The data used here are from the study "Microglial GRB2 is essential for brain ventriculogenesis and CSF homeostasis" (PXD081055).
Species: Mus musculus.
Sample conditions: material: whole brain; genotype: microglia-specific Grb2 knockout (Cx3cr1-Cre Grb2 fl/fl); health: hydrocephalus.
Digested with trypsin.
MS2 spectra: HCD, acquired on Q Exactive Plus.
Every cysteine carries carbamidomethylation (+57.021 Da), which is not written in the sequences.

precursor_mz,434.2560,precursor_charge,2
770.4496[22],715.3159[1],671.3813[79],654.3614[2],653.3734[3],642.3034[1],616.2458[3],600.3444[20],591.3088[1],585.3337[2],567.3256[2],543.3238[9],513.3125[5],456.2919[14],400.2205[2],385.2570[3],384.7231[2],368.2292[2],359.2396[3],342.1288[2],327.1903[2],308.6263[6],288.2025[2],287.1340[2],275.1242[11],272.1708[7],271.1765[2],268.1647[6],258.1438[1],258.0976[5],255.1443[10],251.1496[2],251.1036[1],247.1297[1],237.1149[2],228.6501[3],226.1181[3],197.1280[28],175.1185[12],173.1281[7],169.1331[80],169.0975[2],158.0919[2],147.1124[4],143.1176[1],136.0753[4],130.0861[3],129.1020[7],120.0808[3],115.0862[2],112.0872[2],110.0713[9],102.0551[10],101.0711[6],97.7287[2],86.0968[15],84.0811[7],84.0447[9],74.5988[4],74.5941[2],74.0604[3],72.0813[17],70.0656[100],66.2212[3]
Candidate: PVASQLPR
Probability: 0.90
Next best: VPQPGTLR (prob. 0.05)
The fragments do not clearly separate these candidates.
Mods: none | Chemical formula: C38H66N12O11 | Calculated mass: 866.4974 Da | Error: +0.1 ppm | Share of listed intensity explained: 74% | Observed mass: 866.497 Da
Fragment ions (best match): 70.0656 = immonium P; 169.1331 = a2; 671.3813 = y6; 197.1280 = b2; 770.4496 = y7; 600.3444 = y5; 72.0813 = immonium V; 86.0968 = immonium L/I; 175.1185 = y1; 255.1443 = y2-NH3; 84.0447 = immonium Q-NH3; 272.1708 = y2; 101.0711 = immonium Q; 268.1647 = b3; 513.3125 = y4; 385.2570 = y3; 653.3734 = y6-H2O; 287.1340 = int(ASQ); 654.3614 = y6-NH3; 112.0872 = immonium R-NH3; 400.2205 = int(ASQL); 368.2292 = y3-NH3; 158.0919 = y1-NH3; 327.1903 = y6-H2O^2; 258.1438 = int(VAS)
Probable second peptide in the scan: HHPEDVEPALR [z=3] - 275.1242 = b2; 288.2025 = y2; 359.2396 = y3; 456.2919 = y4; 585.3337 = y5; 616.2458 = b5; 715.3159 = b6